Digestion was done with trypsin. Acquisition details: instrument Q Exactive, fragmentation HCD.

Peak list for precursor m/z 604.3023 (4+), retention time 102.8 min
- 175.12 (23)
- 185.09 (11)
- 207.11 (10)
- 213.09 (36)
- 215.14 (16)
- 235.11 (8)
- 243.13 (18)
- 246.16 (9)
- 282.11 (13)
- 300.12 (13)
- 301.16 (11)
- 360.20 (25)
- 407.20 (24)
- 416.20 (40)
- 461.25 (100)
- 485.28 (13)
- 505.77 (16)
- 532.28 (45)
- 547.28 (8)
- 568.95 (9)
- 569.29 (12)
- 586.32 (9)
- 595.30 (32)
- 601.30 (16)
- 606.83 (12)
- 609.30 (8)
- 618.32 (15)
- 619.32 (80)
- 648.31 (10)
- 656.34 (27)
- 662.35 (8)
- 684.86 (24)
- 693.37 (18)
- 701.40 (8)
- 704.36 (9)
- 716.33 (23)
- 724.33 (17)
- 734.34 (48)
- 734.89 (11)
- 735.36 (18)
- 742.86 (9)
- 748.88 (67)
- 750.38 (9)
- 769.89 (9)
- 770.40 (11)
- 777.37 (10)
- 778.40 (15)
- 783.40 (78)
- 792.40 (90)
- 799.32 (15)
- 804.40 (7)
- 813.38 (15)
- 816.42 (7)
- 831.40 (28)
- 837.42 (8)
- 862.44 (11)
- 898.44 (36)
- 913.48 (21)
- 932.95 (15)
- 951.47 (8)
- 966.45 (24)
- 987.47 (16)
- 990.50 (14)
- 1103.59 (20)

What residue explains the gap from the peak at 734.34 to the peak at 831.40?
Peak-to-peak difference 97.06; matches proline (P), residue mass 97.05.

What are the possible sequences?
SQRFETLQLHAGQSPDSATNAR 99%

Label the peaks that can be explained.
{"175.12": "y1", "185.09": "int. SP", "213.09": "int. PD", "215.14": "int. TL", "246.16": "y2", "282.11": "int. SPD-H2O", "300.12": "int. SPD", "301.16": "y6-H2O²⁺", "360.20": "y3", "407.20": "y8-H2O²⁺", "416.20": "y8²⁺", "461.25": "y4", "532.28": "y5", "601.30": "y6-H2O", "619.32": "y6", "648.31": "b5", "656.34": "b11²⁺", "684.86": "b12²⁺", "716.33": "y7-H2O", "734.34": "y7", "748.88": "b13²⁺", "783.40": "b14-H2O²⁺", "792.40": "b14²⁺", "813.38": "y8-H2O", "831.40": "y8", "862.44": "b7", "898.44": "b16²⁺", "932.95": "b17-H2O²⁺", "990.50": "b8", "1103.59": "b9"}

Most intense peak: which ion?
m/z 461.25, ion y4, the last 4 residues (TNAR), charge 1+.

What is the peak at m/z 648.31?
The peak at m/z 648.31 comes from b5, that is, the first 5 residues (SQRFE), charge 1+.

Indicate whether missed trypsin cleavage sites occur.
Cleavage did not occur after R3; the total is 1.

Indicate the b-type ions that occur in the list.
b5, b7, b8, b9, b11, b12, b13, b14 and b16.